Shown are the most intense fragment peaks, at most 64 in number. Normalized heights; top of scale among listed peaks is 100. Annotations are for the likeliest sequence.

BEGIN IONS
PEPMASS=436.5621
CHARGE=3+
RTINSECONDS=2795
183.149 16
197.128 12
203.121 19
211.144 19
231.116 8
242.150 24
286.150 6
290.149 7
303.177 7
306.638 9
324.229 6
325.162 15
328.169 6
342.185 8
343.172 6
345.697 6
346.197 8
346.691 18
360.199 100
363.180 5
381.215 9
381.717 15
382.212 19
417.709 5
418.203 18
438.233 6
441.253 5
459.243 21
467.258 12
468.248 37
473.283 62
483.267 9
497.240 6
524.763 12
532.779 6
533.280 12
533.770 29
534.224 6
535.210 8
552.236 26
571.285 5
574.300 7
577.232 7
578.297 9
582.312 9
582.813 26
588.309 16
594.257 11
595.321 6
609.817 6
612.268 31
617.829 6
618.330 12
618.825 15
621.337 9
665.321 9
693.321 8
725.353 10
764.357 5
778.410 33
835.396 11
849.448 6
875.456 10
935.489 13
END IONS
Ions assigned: 360.199 -> y3, 473.283 -> y4, 468.248 -> y8²⁺, 612.268 -> y5, 533.770 -> y9²⁺, 242.150 -> b3, 459.243 -> y8-H2O²⁺, 211.144 -> int. PL, 203.121 -> int. VM-CO, 183.149 -> int. PL-CO, 618.825 -> y11²⁺, 935.489 -> y8, 524.763 -> y9-H2O²⁺, 835.396 -> b8, 594.257 -> y5-H2O, 725.353 -> y6, 306.638 -> y5²⁺, 231.116 -> int. VM, 342.185 -> int. MPL, 303.177 -> y2, 574.300 -> y10-H2O²⁺, 609.817 -> y11-H2O²⁺, 343.172 -> y3-NH3, 328.169 -> int. VMP, 286.150 -> y2-NH3, 324.229 -> int. PLL, 441.253 -> int. VMPL, 363.180 -> y6²⁺
Proposed peptide: AAVMPLLDLGQR plus an aluminium ion in place of three protons (+23.958 Da), site not determined
Posterior probability: 90%
Protein: Uncharacterized protein (CTHT_0052320, G0SDM6)

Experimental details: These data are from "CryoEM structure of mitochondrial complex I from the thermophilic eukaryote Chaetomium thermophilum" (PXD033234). Derived from Thermochaetoides thermophila. The sample: material: purified mitochondrial complex I. Peptides were produced with trypsin as the protease. Acquisition: HCD on Orbitrap Fusion Lumos.